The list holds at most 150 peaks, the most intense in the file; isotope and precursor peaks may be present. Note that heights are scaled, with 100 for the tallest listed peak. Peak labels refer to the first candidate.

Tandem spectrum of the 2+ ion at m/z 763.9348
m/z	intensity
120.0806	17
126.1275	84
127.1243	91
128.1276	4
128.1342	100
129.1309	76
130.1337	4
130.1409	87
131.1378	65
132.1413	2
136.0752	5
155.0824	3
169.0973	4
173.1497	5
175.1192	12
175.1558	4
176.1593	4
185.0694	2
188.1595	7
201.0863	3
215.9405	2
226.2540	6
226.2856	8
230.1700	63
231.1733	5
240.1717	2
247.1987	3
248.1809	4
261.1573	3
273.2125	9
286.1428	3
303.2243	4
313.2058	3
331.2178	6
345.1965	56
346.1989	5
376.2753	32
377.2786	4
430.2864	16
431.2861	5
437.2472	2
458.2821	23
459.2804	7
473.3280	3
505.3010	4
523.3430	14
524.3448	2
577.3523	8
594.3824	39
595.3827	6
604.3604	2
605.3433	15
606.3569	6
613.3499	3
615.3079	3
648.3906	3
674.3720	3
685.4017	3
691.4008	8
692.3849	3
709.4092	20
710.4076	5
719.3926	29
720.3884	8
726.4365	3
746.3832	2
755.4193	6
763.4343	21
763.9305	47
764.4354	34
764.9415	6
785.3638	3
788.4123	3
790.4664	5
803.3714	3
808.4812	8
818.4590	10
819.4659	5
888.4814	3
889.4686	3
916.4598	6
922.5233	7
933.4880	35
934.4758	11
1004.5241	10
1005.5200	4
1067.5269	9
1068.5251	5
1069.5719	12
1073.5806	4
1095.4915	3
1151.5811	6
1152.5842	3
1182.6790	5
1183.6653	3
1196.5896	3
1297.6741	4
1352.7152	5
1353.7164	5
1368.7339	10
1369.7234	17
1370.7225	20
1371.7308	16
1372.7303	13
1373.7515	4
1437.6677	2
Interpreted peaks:
376.28 y1 +K(tmt)
523.34 y2 +F
594.38 y3 +A
709.41 y4 +D
808.48 y5 +V
922.52 y6 +N
1182.68 y8 +LF
345.20 b1 +(tmt)-D
458.28 b2 +L
605.34 b3 +F
719.39 b4 +N
818.46 b5 +V
933.49 b6 +D
1004.52 b7 +A
1151.58 b8 +F
691.40 y4-H2O
692.38 y4-NH3
790.47 y5-H2O
916.46 b6-NH3
430.29 a2
577.35 a3
755.42 parent-NH3++
763.93 parent++
261.16 internal LF
120.08 imm(F)
230.17 tag ion
126.13 reporter ion
127.12 reporter ion
128.13 reporter ion
128.13 reporter ion
129.13 reporter ion
130.13 reporter ion
130.14 reporter ion
131.14 reporter ion
132.14 reporter ion 13C
231.17 tag ion 13C
346.20 b1 13C
377.28 y1 13C
431.29 a2 13C
524.34 y2 13C
595.38 y3 13C
710.41 y4 13C
764.44 parent++ 13C
764.94 parent++ 13C2
819.47 b5 13C
1005.52 b7 13C
1152.58 b8 13C
Candidates, best first: {"(tmt)-DLFNVDAFK(tmt)": 0.99}
PTMs: a TMT 6/10/11-plex tag on the N-terminus and a TMT 6/10/11-plex tag on K9
Monoisotopic mass: 1525.8546 Da
Matched intensity: 77%
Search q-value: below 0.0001
Source protein: Kinetochore protein NDC80 homolog (NDC80, O14777)
Protein positions: 256-264
Observed mass: 1525.855 Da

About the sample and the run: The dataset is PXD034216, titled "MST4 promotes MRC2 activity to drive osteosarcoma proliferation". This one is from Homo sapiens. Recorded for this sample: strain: SaOS-2; material: osteosarcoma cells; tmt mix: MST4 overexpression and empty vector control, three replicates each. Digested with trypsin. Instrument used: Orbitrap Fusion. Fragmentation used: HCD.